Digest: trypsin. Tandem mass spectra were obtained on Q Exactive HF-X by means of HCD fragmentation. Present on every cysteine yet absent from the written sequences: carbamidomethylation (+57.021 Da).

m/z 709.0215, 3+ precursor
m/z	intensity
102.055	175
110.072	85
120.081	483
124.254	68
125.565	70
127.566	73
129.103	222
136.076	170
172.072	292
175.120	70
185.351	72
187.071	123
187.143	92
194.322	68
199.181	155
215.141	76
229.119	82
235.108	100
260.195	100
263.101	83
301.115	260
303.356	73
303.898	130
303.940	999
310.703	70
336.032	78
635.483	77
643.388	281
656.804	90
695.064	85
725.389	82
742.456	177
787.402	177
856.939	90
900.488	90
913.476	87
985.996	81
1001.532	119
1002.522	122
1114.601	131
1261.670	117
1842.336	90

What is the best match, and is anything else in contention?
NGELDFSTFLTIMHMQIK
Probability: 99%

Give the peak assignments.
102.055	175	immonium E
110.072	85	immonium H
120.081	483	immonium F
124.254	68	?
125.565	70	?
127.566	73	?
129.103	222	y1-H2O
136.076	170	?
172.072	292	b2
175.120	70	?
185.351	72	?
187.071	123	?
187.143	92	?
194.322	68	?
199.181	155	?
215.141	76	?
229.119	82	?
235.108	100	?
260.195	100	y2
263.101	83	?
301.115	260	b3
303.356	73	?
303.898	130	?
303.940	999	?
310.703	70	?
336.032	78	?
635.483	77	?
643.388	281	?
656.804	90	?
695.064	85	?
725.389	82	y12^2
742.456	177	?
787.402	177	y6
856.939	90	?
900.488	90	y7
913.476	87	?
985.996	81	?
1001.532	119	y8
1002.522	122	?
1114.601	131	y9
1261.670	117	y10
1842.336	90	?